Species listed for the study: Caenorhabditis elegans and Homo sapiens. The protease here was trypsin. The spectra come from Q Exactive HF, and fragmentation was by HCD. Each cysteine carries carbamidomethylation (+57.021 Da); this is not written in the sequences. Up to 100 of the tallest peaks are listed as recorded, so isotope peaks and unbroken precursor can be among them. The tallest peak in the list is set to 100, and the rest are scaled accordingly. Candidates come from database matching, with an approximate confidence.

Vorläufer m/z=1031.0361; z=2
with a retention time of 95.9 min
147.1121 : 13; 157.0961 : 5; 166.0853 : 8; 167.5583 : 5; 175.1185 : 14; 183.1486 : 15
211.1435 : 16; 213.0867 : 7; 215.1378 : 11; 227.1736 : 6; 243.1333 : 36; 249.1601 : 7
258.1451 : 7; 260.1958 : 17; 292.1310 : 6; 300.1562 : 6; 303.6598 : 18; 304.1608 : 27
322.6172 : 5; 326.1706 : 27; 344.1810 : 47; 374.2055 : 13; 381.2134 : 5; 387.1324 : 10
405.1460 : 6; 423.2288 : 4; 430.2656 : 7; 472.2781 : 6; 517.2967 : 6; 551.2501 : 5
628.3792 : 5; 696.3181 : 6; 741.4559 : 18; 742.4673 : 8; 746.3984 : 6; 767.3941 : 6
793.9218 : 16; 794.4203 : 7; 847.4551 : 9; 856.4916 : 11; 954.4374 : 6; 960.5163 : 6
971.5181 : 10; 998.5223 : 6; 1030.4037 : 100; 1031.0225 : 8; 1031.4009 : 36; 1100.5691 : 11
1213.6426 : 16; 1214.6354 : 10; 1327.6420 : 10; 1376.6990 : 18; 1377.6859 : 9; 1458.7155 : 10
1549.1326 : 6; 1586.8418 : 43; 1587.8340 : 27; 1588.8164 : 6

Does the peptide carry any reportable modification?
No.

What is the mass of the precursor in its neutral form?
Result 2060.058 Da; calc: (m/z − 1.00728) × 2.

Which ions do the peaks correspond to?
147.1121 = y1 +K, 260.1958 = y2 +I, 472.2781 = y4 +PD, 628.3792 = y5 +R, 741.4559 = y6 +I, 856.4916 = y7 +D, 971.5181 = y8 +D, 1100.5691 = y9 +E, 1213.6426 = y10 +L, 1376.6990 = y11 +Y, 1586.8418 = y13 +PL, 793.9218 = y13(2+), 243.1333 = b2 +LE, 344.1810 = b3 +T, 326.1706 = b3-H2O, 215.1378 = a2, 183.1486 = int PL-CO, 211.1435 = int PL, 213.0867 = int PD, 374.2055 = int PLY, 794.4203 = y13(2+) iso1, 1214.6354 = y10 iso1, 1587.8340 = y13 iso1

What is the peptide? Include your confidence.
{"LETMPLYLEDDIRPDIK": "good, 90%"}

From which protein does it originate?
Stearoyl-CoA desaturase (SCD, O00767, Homo sapiens), residues 35 to 51.

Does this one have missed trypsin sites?
Zero.

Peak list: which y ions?
y1, y2, y4, y5, y6, y7, y8, y9, y10, y11 and y13.